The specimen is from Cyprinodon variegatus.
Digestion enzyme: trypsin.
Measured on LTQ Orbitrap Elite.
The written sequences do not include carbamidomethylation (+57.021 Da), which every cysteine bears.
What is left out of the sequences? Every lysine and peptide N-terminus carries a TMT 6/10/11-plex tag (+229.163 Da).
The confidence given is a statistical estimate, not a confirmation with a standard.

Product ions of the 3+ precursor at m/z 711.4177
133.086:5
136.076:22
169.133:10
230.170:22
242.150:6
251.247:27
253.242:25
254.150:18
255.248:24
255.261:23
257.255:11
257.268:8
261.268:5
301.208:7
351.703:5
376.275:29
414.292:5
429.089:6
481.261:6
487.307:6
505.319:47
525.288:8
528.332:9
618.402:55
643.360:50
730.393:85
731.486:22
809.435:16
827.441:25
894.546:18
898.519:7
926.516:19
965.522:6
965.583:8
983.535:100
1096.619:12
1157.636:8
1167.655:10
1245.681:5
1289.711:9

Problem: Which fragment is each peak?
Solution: y1 +K = 376.275; y2 +E = 505.319; y3 +L = 618.402; y4 +I = 731.486; y5 +Y = 894.546; y6 +A = 965.583; b1 +A = 301.208; b2 +L = 414.292; b3 +N = 528.332; b4 +D = 643.360; b5 +S = 730.393; b6 +P = 827.441; b7 +V = 926.516; b8 +G = 983.535; b9 +L = 1096.619; b10 +A = 1167.655; y2-H2O = 487.307; b6-H2O = 809.435; b8-H2O = 965.522; a7 = 898.519; int. GLA = 242.150; int. PVG = 254.150; Imm-Y = 136.076; whole tag = 230.170

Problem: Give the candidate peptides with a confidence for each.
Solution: ALNDSPVGLAAYILEK
Match confidence: 0.99

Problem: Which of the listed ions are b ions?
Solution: b1, b2, b3, b4, b5, b6, b7, b8, b9 and b10.

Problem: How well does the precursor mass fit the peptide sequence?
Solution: The computed m/z is 711.4171; the error is therefore +0.9 ppm.

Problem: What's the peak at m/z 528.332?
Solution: m/z 528.332 is labelled b3, which refers to the first 3 residues (ALN), charge 1+.